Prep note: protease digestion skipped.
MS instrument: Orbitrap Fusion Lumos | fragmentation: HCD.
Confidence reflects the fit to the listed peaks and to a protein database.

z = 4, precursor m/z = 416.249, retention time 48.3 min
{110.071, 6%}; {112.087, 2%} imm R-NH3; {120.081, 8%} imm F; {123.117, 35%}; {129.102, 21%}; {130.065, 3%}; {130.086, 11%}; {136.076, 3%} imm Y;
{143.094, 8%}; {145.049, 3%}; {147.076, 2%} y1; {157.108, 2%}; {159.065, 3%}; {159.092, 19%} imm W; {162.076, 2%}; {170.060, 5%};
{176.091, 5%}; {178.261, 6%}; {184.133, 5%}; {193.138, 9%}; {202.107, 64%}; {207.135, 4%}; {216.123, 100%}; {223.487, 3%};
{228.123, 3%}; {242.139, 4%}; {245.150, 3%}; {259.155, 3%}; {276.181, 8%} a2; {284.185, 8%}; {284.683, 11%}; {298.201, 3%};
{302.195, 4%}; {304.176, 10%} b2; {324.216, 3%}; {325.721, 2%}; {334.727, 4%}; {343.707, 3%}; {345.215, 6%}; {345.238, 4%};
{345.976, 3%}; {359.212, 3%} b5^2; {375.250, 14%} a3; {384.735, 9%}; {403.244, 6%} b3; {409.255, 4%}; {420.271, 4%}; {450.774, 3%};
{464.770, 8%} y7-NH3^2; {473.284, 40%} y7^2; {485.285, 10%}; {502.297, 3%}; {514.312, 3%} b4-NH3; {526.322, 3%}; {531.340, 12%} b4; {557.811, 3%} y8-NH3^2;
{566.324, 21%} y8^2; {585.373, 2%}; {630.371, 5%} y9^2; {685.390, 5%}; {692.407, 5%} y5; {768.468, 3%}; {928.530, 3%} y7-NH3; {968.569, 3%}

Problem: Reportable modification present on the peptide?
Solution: Nope.

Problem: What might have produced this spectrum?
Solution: RFVKWPRYIRLQ [confident]

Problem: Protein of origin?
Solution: Large ribosomal subunit protein eL8 (RPL7A, P62424), residues 53 to 64.

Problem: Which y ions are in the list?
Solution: y1, y5, y7, y8 and y9.